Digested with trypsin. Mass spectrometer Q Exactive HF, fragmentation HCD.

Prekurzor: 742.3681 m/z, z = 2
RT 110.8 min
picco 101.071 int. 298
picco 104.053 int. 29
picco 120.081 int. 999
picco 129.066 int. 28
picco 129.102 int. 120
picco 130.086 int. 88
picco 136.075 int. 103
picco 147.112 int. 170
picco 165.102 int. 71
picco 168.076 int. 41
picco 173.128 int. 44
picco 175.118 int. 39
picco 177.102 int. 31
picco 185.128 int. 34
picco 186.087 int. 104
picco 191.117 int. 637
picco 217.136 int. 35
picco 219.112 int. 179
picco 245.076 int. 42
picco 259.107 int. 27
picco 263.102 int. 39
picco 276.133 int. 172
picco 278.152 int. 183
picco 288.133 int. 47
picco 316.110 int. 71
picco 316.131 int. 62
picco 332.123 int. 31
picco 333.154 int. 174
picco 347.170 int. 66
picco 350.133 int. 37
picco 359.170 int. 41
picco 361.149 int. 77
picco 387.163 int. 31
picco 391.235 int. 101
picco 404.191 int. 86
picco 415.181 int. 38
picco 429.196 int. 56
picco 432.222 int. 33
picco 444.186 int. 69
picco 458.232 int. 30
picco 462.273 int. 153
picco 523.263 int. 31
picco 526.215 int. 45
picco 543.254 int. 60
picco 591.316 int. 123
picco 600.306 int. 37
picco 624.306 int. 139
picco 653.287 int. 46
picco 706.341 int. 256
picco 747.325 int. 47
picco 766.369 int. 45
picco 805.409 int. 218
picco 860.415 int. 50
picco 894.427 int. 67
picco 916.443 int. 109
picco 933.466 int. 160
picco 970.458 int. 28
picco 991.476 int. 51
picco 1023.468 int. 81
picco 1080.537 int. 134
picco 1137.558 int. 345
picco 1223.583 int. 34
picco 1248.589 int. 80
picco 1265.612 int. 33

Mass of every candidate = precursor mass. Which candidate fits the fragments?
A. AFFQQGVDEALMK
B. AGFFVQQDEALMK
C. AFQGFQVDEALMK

AFQGFQVDEALMK (C). Tally of matched b and y ions: 9 for A, 8 for B and 14 for C.

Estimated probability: 99%
Assigned peaks:
101.071,immonium Q
104.053,immonium M
120.081,immonium F
129.102,y1-H2O
130.086,y1-NH3
147.112,y1
185.128,internal-AL
186.087,internal-QG
191.117,a2
219.112,b2
245.076,internal-DE
276.133,internal-FQ
278.152,y2
316.110,internal-DEA
333.154,internal-FQG
347.170,b3
387.163,b4-NH3
391.235,y3
404.191,b4
415.181,internal-VDEA
429.196,internal-DEAL
432.222,internal-GFQV
458.232,y8-H2O++
462.273,y4
591.316,y5
624.306,y11-H2O++
706.341,y6
805.409,y7
916.443,y8-NH3
933.466,y8
1080.537,y9
1137.558,y10
1248.589,y11-NH3
1265.612,y11